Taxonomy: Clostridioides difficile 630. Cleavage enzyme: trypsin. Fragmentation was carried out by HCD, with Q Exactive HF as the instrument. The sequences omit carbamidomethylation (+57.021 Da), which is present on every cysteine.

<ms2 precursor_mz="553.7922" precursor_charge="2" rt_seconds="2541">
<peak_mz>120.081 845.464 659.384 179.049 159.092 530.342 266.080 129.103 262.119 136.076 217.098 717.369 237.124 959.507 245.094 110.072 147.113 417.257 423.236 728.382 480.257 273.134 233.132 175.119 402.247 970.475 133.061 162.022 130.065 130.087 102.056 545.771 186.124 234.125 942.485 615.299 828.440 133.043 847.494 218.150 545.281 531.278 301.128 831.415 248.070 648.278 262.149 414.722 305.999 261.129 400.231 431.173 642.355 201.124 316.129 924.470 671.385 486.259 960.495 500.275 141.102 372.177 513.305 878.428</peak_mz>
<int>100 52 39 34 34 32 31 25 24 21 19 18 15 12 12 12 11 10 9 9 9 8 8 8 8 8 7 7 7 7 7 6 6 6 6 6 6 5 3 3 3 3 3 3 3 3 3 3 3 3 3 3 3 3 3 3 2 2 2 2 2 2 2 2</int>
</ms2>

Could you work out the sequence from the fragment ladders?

The precursor at m/z 553.7922 with charge 2+ has a neutral mass of 1105.570 Da.

y series (read from the C-terminus; start 19.018, water plus a proton):
y1 147.113: +128.095 = K
y3 417.257: +270.144 = tentatively N + R, order unknown
y4 530.342: +113.085 = L/I
y5 659.384: +129.042 = E
y6 845.464: +186.080 = W
y7 959.507: +114.043 = N
Remaining mass between the last y ion and MH+: 147.07 = F

Sequence with mass gaps: FNWEL{270.144}K. L stands for leucine or isoleucine, which have the same mass.

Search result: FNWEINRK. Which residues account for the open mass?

270.144: NR, 270.144 by calculation
Its calculated mass is 1105.567 Da, and the precursor gives 1105.570.

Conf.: 99%
Peaks accounted for: 147.113 is y1 +K, 417.257 is y3 +NR, 530.342 is y4 +I, 659.384 is y5 +E, 845.464 is y6 +W, 423.236 is y6^2+, 959.507 is y7 +N, 480.257 is y7^2+, 262.119 is b2 +FN, 129.103 is y1-H2O, 130.087 is y1-NH3, 400.231 is y3-NH3, 642.355 is y5-NH3, 828.440 is y6-NH3, 414.722 is y6-NH3^2+, 942.485 is y7-NH3, 245.094 is b2-NH3, 431.173 is b3-NH3, 234.125 is a2, 545.281 is p-NH3^2+, 273.134 is NW-CO internal, 301.128 is NW internal, 316.129 is WE internal, 102.056 is immonium E, 120.081 is immonium F, 159.092 is immonium W